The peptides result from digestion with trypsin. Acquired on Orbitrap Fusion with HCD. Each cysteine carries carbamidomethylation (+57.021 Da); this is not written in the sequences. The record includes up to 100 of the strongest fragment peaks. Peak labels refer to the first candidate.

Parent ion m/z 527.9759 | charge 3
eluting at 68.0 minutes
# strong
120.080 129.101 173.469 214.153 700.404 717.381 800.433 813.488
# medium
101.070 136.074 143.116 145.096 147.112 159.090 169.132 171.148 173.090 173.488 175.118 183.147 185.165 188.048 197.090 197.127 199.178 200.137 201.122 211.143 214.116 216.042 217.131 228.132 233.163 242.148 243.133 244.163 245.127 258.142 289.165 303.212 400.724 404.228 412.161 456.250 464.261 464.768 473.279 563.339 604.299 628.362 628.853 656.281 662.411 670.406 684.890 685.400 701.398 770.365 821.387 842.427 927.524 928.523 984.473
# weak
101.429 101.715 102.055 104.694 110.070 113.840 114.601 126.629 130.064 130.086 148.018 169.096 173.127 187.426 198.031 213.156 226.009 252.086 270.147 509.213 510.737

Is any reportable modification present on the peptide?
None to report.

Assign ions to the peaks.
175.118: y1, 404.228: y3, 800.433: y6, 400.724: y6++, 928.523: y7, 464.768: y7++, 628.362: y10++, 684.890: y11++, 214.116: b2, 456.250: b4, 197.090: b2-NH3, 101.070: Imm-Q, 102.055: Imm-E, 159.090: Imm-W

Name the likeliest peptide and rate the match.
VNLEVVKPWITQR
Match probability: 0.99
Competing matches: none found

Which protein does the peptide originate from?
Serine/arginine repetitive matrix protein 1 (ROHU_036252, A0A498NBJ2), residues 765 to 777.